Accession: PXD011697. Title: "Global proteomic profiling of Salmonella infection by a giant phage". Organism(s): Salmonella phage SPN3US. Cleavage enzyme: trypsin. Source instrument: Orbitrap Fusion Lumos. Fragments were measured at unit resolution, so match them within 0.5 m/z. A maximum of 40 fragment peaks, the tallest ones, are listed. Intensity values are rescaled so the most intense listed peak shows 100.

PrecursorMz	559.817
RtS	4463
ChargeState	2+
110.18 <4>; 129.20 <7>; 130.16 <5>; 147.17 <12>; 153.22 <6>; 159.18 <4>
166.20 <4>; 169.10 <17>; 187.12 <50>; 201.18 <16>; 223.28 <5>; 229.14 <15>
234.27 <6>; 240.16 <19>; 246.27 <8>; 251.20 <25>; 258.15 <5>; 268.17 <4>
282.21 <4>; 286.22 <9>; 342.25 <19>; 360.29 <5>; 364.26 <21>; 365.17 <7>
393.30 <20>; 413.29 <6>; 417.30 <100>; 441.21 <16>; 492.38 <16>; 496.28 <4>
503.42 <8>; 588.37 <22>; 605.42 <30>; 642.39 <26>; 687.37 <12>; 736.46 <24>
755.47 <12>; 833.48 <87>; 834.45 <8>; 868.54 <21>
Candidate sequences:
  EGVPMLVFVK (confident)
Modifications: none; Monoisotopic mass: 1117.6206 Da; Bond coverage: 8 of 9; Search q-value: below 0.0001; Source protein: Uncharacterized protein (SPN3US_0176, G5DER9); Protein positions: 45-54; Stretches of unproven order: E1-G2
What each peak is: {"y1-H2O": 129.20, "y1": 147.17, "a2": 159.18, "b2-H2O": 169.10, "b2": 187.12, "y2-NH3": 229.14, "y2": 246.27, "a3": 258.15, "b3-H2O": 268.17, "b3": 286.22, "y3": 393.30, "y7^2": 417.30, "y4": 492.38, "b5-H2O": 496.28, "y5-NH3": 588.37, "y5": 605.42, "y6": 736.46, "y7": 833.48, "y7 isotope": 834.45}